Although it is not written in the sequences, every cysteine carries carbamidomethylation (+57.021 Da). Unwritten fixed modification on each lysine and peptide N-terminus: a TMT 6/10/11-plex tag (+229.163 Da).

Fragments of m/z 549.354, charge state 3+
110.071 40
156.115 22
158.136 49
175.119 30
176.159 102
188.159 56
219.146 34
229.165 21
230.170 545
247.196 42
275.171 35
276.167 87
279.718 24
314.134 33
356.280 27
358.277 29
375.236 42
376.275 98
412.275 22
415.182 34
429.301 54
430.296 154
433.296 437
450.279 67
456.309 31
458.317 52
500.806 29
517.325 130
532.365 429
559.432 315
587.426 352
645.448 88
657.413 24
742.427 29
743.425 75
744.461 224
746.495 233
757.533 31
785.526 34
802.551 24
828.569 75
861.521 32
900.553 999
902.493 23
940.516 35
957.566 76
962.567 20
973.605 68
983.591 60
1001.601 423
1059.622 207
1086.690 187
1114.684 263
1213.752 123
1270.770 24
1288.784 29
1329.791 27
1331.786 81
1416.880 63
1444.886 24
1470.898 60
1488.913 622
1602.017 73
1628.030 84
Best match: KPTDTIVGK
Estimated confidence: near certain
Bond coverage: 8 of 8
Precursor neutral mass: 1645.040 Da
Ions assigned:
| m/z | ion |
|---|---|
| 376.28 | y1 +K |
| 433.30 | y2 +G |
| 532.37 | y3 +V |
| 645.45 | y4 +I |
| 746.50 | y5 +T |
| 861.52 | y6 +D |
| 962.57 | y7 +T |
| 1059.62 | y8 +P |
| 587.43 | b1 +K |
| 785.53 | b3 +PT |
| 900.55 | b4 +D |
| 1001.60 | b5 +T |
| 1114.68 | b6 +I |
| 1213.75 | b7 +V |
| 1270.77 | b8 +G |
| 983.59 | b5-H2O |
| 559.43 | a1 |
| 757.53 | a3 |
| 973.61 | a5 |
| 1086.69 | a6 |
| 314.13 | internal PTD |
| 415.18 | internal PTDT |
| 230.17 | tag ion |

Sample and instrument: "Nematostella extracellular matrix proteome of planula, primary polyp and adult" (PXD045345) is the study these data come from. The sample material stems from Nematostella vectensis. Sample conditions: material: decellularized mesoglea (extracellular matrix). enzyme=trypsin. Instrument used: Q Exactive.